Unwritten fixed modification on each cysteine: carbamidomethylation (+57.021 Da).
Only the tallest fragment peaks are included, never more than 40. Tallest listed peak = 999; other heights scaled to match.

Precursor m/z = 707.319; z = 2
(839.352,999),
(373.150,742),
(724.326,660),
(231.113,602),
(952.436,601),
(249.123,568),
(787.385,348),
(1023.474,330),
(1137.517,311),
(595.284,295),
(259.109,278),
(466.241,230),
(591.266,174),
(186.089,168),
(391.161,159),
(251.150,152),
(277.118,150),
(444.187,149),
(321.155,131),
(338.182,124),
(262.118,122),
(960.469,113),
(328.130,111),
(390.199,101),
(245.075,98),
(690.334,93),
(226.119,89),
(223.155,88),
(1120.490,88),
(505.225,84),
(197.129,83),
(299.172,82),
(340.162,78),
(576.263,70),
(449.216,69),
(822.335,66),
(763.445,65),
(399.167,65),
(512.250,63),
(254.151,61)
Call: EFNALDEEQYR [confident, 99%]
Modifications: none
Molecular formula: C61H88N16O23
Bond coverage: 8 of 10
Protein: Uncharacterized protein (LMXM_16_1550, E9AQW8)
Organism: Leishmania mexicana
Measured neutral mass: 1412.623 Da
Stretches of unproven order: E1-F2, Y10-R11
Matched peaks:
- 245.08: int(DE)
- 249.12: a2
- 259.11: b2-H2O
- 262.12: int(FN)
- 277.12: b2
- 299.17: int(NAL)
- 321.16: y2-NH3
- 338.18: y2
- 373.15: b3-H2O
- 391.16: b3
- 444.19: b4-H2O
- 449.22: y3-NH3
- 466.24: y3
- 595.28: y4
- 724.33: y5
- 839.35: y6
- 952.44: y7
- 1023.47: y8
- 1120.49: y9-NH3
- 1137.52: y9

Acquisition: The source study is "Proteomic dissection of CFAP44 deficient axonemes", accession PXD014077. The sample was sourced from Leishmania mexicana MHOM/GT/2001/U1103. Conditions of this sample: strain: MHOM/GT/2001/U1103 Cas9 T7; material: flagellar skeletons (axonemes) of promastigotes; genotype: parental (Cas9 T7); extract: detergent- and salt-insoluble flagellar skeleton fraction. The peptides come from proteins digested with trypsin. Mass spectrometer Q Exactive, fragmentation HCD.